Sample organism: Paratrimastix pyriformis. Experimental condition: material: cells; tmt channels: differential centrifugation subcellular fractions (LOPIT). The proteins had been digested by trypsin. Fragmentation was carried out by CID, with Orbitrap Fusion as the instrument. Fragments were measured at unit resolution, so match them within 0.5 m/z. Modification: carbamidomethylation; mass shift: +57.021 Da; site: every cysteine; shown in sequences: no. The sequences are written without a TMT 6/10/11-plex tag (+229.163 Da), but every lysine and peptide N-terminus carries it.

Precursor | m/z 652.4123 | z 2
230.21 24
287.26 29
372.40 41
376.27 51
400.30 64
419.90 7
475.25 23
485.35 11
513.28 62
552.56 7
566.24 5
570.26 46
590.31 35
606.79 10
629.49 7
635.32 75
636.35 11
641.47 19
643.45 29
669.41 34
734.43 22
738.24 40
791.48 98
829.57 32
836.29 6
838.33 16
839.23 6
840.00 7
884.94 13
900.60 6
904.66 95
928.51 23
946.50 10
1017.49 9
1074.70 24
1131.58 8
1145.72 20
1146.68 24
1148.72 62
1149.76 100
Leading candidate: GILGVCVK (99%)
Formula: C53[13C]8H108N12[15N]2O14S | Error: +0.1 ppm | Explained intensity: 64% | Bonds covered: 7 of 7 | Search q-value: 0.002 | Protein: 40S ribosomal protein S3 (PAPYR_4798, A0ABQ8ULE9) | Measured neutral mass: 1302.810 Da
Annotated peaks: 791.48 is y5; 904.66 is y6; 635.32 is y3; 400.30 is b2; 513.28 is b3; 376.27 is y1; 570.26 is b4; 372.40 is a2; 669.41 is b5; 829.57 is b6; 287.26 is b1; 643.45 is parent-H2O^2; 928.51 is b7; 475.25 is y2; 734.43 is y4; 641.47 is a5; 485.35 is a3; 636.35 is y3+i; 1017.49 is y7; 900.60 is a7